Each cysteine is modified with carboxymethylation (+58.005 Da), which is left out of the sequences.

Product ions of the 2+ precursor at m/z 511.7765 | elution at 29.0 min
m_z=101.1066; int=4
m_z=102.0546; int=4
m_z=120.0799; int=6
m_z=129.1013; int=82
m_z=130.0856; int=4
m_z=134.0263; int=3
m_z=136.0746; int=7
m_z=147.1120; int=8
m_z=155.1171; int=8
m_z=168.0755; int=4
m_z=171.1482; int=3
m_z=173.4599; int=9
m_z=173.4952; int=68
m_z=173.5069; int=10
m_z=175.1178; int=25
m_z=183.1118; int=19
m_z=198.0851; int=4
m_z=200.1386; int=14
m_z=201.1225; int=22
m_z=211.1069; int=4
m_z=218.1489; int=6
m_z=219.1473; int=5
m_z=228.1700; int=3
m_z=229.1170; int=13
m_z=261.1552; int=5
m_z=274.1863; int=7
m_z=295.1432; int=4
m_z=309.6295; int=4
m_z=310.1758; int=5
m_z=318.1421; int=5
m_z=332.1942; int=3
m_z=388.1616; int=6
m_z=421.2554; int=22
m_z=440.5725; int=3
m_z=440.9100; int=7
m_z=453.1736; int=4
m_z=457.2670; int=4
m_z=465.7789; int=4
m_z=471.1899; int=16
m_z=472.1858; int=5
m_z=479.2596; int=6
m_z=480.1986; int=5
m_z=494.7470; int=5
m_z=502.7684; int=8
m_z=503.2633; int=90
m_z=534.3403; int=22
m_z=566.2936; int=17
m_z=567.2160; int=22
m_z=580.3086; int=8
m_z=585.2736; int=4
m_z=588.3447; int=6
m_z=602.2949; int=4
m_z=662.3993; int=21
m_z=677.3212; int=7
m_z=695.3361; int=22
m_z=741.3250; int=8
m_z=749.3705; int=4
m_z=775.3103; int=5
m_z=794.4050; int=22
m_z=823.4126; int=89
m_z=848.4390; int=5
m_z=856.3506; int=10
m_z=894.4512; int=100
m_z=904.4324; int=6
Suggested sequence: KACQIFVR
Probability correct: 99%
Lower-ranked matches: nothing close
Calculated mass: 1021.5379 Da | Intensity explained: 48% | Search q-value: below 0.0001 | Observed mass: 1021.538 Da
Peak assignments:
y1	175.1178
y2	274.1863
y3	421.2554
y4	534.3403
y5	662.3993
y6	823.4126
y7	894.4512
b2	200.1386
b5	602.2949
b6	749.3705
b7	848.4390
b2-NH3	183.1118
b4-NH3	472.1858
b5-NH3	585.2736
a1	101.1066
p-H2O²⁺	502.7684
p-NH3²⁺	503.2633
immonium F	120.0799

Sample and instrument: Species of origin: Sus scrofa. Recorded for this sample: material: vocal fold; treatment: decellularized. Proteins were proteolysed with trypsin. The instrument in this experiment was Orbitrap Fusion.